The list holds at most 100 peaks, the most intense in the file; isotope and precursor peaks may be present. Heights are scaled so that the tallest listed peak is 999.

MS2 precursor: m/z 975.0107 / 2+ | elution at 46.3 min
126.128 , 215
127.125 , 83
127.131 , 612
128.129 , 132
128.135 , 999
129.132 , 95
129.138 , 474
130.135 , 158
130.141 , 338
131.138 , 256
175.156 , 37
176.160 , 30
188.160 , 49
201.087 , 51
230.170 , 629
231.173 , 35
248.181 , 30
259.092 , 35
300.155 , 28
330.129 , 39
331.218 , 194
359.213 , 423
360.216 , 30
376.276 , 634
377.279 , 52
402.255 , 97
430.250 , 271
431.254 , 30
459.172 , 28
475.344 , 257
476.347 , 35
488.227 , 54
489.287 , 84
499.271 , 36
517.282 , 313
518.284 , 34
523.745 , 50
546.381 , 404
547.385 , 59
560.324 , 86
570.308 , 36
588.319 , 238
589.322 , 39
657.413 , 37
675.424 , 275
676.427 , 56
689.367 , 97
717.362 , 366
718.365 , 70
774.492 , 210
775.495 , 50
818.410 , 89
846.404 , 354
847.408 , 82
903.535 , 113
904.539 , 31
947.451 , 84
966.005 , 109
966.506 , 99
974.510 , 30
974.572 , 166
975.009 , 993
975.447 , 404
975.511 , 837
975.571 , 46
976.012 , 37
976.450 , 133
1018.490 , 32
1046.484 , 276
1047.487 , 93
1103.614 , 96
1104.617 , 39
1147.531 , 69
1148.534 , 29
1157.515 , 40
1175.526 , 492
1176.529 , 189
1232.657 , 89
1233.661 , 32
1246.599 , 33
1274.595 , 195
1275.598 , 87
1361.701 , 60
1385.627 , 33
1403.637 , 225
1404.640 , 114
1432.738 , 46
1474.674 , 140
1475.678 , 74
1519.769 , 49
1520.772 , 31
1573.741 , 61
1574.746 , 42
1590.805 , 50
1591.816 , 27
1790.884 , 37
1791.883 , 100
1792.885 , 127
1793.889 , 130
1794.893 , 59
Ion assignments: y1 +K(+229.16) 376.276, y2 +V 475.344, y3 +A 546.381, y4 +E 675.424, y5 +V 774.492, y6 +E 903.535, y8 +EA 1103.614, y9 +E 1232.657, y10 +E 1361.701, y11 +A 1432.738, y12 +S 1519.769, y13 +A 1590.805, b1 +(+229.16)-E 359.213, b2 +A 430.250, b3 +S 517.282, b4 +A 588.319, b5 +E 717.362, b6 +E 846.404, b8 +EA 1046.484, b9 +E 1175.526, b10 +V 1274.595, b11 +E 1403.637, b12 +A 1474.674, b13 +V 1573.741, y4-H2O 657.413, b3-H2O 499.271, b4-H2O 570.308, b9-H2O 1157.515, b11-H2O 1385.627, a1 331.218, a2 402.255, a3 489.287, a4 560.324, a5 689.367, a6 818.410, a8 1018.490, a9 1147.531, a10 1246.599, prec-H2O++ 966.005, prec++ 975.009, int. AE 201.087, int. EE 259.092, int. AEV 300.155, int. AEE 330.129, int. AEEE 459.172, cleaved tag 230.170, reporter ion 126.128, reporter ion 127.125, reporter ion 127.131, reporter ion 128.129, reporter ion 128.135, reporter ion 129.132, reporter ion 129.138, reporter ion 130.135, reporter ion 130.141, reporter ion 131.138, cleaved tag isotope 231.173, b1 isotope 360.216, y1 isotope 377.279, b2 isotope 431.254, y2 isotope 476.347, b3 isotope 518.284, y3 isotope 547.385, b4 isotope 589.322, y4 isotope 676.427, b5 isotope 718.365, y5 isotope 775.495, b6 isotope 847.408, y6 isotope 904.539, prec-H2O++ isotope 966.506, prec++ isotope 975.511, prec++ 2nd isotope 976.012, b8 isotope 1047.487, y8 isotope 1104.617, a9 isotope 1148.534, b9 isotope 1176.529, y9 isotope 1233.661, b10 isotope 1275.598, b11 isotope 1404.640, b12 isotope 1475.678, y12 isotope 1520.772, b13 isotope 1574.746, y13 isotope 1591.816
Candidates, best first:
* (+229.16)-EASAEEEAEVEAVK(+229.16) (99%)
Chemical formula: C77[13C]8H139N17[15N]2O32; Calculated mass: 1948.0043 Da; Mass error: +1.3 ppm; Explained intensity: 90%; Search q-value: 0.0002; Precursor neutral mass: 1948.007 Da

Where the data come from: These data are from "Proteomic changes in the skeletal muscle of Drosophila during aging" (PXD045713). This sample is of Drosophila melanogaster origin. Sample details: run type: fraction series; strain: w1118; material: thorax (skeletal muscle), male; mixed conditions: age 1 week and 8 weeks; fraction: 13. Peptides were generated by digestion with trypsin. Fragment spectra were generated by HCD and measured on Orbitrap Fusion.